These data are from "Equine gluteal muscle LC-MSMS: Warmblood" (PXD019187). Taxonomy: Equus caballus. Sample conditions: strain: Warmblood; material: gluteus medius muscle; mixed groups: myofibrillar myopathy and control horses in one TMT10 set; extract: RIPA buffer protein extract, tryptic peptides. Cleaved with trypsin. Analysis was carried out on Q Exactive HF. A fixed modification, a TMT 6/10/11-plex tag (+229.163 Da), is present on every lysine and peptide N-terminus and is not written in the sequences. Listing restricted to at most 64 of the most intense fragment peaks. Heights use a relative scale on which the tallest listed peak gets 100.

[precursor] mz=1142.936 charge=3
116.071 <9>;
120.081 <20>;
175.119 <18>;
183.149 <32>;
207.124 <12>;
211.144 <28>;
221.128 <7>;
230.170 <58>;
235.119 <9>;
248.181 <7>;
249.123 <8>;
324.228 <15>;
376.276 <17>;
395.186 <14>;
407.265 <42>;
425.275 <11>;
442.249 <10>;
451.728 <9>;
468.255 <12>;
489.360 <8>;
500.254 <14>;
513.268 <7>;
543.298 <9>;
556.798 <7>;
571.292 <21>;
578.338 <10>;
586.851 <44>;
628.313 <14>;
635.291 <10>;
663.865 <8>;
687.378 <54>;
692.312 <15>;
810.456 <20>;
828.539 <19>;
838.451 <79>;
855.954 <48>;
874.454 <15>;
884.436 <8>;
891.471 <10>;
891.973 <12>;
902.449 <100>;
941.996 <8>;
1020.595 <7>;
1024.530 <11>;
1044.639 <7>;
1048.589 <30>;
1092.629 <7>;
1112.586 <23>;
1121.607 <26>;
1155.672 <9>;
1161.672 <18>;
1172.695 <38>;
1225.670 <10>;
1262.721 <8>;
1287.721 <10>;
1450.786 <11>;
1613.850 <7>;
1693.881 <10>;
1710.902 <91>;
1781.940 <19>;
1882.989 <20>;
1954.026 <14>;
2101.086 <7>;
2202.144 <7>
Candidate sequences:
* M[Oxidation]EEGPLPLLTFATAPYYDQKPGTSGLR (prob. 0.99)
Mods: oxidation on M1
Elemental formula: C150[13C]8H246N34[15N]2O46S
Monoisotopic mass: 3425.7947 Da
Bond coverage: 17 of 26
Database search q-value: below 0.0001
Protein match: Phosphoglucomutase 1 (PGM1, A0A9L0R332)
Protein's organism: Equus caballus
Residues the ladder does not order: M1-E3, P5-L6, P7-L8, P21-L26
Peak identities:
y1+: 175.119
y7+: 687.378
y8+: 1044.639
y9+: 1172.695
y9++: 586.851
y10+: 1287.721
y11+: 1450.786
y12+: 1613.850
y13+: 1710.902
y13++: 855.954
y14+: 1781.940
y14++: 891.471
y15+: 1882.989
y15++: 941.996
y16+: 1954.026
y17+: 2101.086
y18+: 2202.144
b3+: 635.291
b4+: 692.312
b6+: 902.449
b8+: 1112.586
b9+: 1225.670
y9-NH3+: 1155.672
y9-NH3++: 578.338
y13-NH3+: 1693.881
b2-CH4SO+: 442.249
b3-CH4SO+: 571.292
b4-CH4SO+: 628.313
b6-CH4SO+: 838.451
b6-H2O+: 884.436
b8-CH4SO+: 1048.589
b9-CH4SO+: 1161.672
b10-CH4SO+: 1262.721
a6+: 874.454
prec-CH4SO+++: 1121.607
internal PL-CO: 183.149
internal PL: 211.144
internal TF-CO: 221.128
internal TF: 249.123
internal LPL: 324.228
internal PLLT: 425.275
internal PGTSGL: 513.268
internal PYYDQK: 1024.530
imm(F): 120.081
cleaved tag: 230.170
y14++ 13C: 891.973